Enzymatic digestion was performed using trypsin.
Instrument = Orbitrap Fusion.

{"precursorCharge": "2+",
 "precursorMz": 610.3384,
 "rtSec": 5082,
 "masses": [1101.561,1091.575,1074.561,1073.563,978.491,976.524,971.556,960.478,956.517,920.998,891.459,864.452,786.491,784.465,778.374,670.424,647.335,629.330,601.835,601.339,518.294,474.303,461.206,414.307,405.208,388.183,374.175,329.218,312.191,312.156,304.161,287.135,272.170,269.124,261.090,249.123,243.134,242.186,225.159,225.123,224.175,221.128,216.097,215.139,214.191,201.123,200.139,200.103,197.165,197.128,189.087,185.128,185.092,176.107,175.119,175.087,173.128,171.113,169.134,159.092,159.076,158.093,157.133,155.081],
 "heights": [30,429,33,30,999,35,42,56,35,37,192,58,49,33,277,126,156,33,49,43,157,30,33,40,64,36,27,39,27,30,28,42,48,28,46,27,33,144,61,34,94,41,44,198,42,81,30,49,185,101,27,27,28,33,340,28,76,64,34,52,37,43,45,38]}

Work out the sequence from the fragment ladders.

Charge 2+ and m/z 610.3384 put the neutral mass of the precursor at 1218.662 Da.

y series, C-terminal end first, starting from the mass of water plus a proton (19.018):
y1 175.119: +156.101 = R
y2 304.161: +129.042 = E
y3 405.208: +101.047 = T
y4 518.294: +113.086 = L/I
y5 647.335: +129.041 = E
y6 778.374: +131.039 = M
y7 891.459: +113.085 = L/I
y8 978.491: +87.032 = S
y9 1091.575: +113.084 = L/I
From the final y ion to the full peptide (MH+): 128.09 = K

Stepping through the b ions from the N-terminus, beginning from a proton (1.007):
b2 242.186: +241.179 = a gap that could be K + L/I
b3 329.218: +87.032 = S

The matched peptide is KLSLMELTER, calculated mass 1218.664 Da. Note that the steps do not separate L from I.

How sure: 0.99
Fragment matches:
m/z 158.093: y1-NH3
m/z 173.128: int(LS-CO)
m/z 175.119: y1
m/z 197.128: int(LT-H2O)
m/z 201.123: int(LS)
m/z 214.191: a2
m/z 215.139: int(LT)
m/z 224.175: b2-H2O
m/z 225.123: int(EL-H2O)
m/z 225.159: b2-NH3
m/z 242.186: b2
m/z 243.134: int(EL)
m/z 261.090: int(ME)
m/z 287.135: y2-NH3
m/z 304.161: y2
m/z 312.191: b3-NH3
m/z 329.218: b3
m/z 374.175: int(LME)
m/z 388.183: y3-NH3
m/z 405.208: y3
m/z 461.206: int(SLME)
m/z 518.294: y4
m/z 629.330: y5-H2O
m/z 647.335: y5
m/z 778.374: y6
m/z 891.459: y7
m/z 960.478: y8-H2O
m/z 978.491: y8
m/z 1073.563: y9-H2O
m/z 1074.561: y9-H2O iso1
m/z 1091.575: y9